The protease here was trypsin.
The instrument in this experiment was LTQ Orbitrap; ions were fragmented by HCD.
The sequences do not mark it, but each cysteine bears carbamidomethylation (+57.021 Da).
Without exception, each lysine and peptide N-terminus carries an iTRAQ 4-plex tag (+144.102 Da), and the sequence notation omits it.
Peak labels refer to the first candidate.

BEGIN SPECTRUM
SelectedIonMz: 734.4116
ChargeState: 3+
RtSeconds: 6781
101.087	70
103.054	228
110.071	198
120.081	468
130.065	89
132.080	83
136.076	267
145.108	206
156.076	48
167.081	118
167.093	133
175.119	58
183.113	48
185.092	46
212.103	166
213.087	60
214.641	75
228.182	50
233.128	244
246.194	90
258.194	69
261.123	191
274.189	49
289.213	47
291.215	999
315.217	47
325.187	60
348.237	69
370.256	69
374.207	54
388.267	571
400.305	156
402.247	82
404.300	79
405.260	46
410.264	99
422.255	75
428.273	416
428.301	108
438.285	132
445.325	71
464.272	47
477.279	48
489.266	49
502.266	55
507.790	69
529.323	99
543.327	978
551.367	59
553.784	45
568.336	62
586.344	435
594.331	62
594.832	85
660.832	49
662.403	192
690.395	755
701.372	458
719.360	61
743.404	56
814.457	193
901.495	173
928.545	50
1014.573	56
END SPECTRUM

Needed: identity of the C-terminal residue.
Lysine, written K.

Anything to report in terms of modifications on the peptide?
No modification to report.

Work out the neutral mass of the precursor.
Computed: 2200.213 Da. Method: (m/z − 1.00728) × 3.

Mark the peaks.
291.215 y1, 428.273 y2, 214.641 y2 2+, 529.323 y3, 586.344 y4, 701.372 y5, 814.457 y6, 464.272 y7 2+, 594.331 y9 2+, 258.194 b1, 315.217 b2, 428.301 b3, 543.327 b4, 690.395 b5, 901.495 b7, 1014.573 b8, 274.189 y1-NH3, 410.264 y2-H2O, 568.336 y4-H2O, 400.305 a3, 662.403 a5, 212.103 internal PN, 233.128 internal PY-CO, 261.123 internal PY, 325.187 internal PNL, 374.207 internal LPY, 110.071 imm H, 120.081 imm F, 136.076 imm Y, 145.108 whole tag, 594.832 y9 2+ 13C

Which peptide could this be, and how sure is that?
LGLDFPNLPYLIDGTHK (prob. 0.99)

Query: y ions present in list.
y1, y2, y3, y4, y5, y6, y7 and y9.

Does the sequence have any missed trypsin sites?
Missed cleavages: none.